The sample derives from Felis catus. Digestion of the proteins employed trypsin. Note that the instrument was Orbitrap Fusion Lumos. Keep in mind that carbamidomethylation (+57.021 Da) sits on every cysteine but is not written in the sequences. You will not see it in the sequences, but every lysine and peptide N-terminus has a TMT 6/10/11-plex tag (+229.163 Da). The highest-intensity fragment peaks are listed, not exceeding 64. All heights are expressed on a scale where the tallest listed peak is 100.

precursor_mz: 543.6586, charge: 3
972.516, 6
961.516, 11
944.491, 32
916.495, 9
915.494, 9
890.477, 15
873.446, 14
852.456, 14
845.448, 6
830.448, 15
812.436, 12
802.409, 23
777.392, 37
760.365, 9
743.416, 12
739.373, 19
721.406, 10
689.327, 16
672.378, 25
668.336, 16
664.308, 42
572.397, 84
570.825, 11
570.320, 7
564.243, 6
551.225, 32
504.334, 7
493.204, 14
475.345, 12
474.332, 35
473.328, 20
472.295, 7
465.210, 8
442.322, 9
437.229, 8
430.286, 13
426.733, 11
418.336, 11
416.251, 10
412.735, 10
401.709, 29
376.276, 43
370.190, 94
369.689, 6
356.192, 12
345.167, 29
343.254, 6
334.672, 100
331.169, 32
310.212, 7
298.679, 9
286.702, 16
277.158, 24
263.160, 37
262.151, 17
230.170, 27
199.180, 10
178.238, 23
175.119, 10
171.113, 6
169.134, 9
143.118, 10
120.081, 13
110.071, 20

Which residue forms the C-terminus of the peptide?
The residue is lysine (K).

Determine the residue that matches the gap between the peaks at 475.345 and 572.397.
The residue matching the gap of 97.052 is proline (P), residue mass 97.053.

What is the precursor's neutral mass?
1627.954 Da = 3 × (m/z − 1.00728).

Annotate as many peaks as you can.
376.276 is y(1) +K, 475.345 is y(2) +V, 572.397 is y(3) +P, 286.702 is y(3)(2+), 672.378 is b(4), 743.416 is b(5) +A, 830.448 is b(6) +S, 944.491 is b(7) +N, 812.436 is b(6)-18, 916.495 is a(7), 310.212 is internal-LPV, 230.170 is whole tag

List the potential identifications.
ALEEASNLPVK
Estimated confidence: 98%
Likely also present: WHDALLLCESR, 3+, precursor 543.62. Ions: 175.119 is y(1), 262.151 is y(2), 551.225 is y(4), 664.308 is y(5), 668.336 is b(3), 739.373 is b(4), 777.392 is y(6), 852.456 is b(5), 890.477 is y(7), 961.516 is y(8)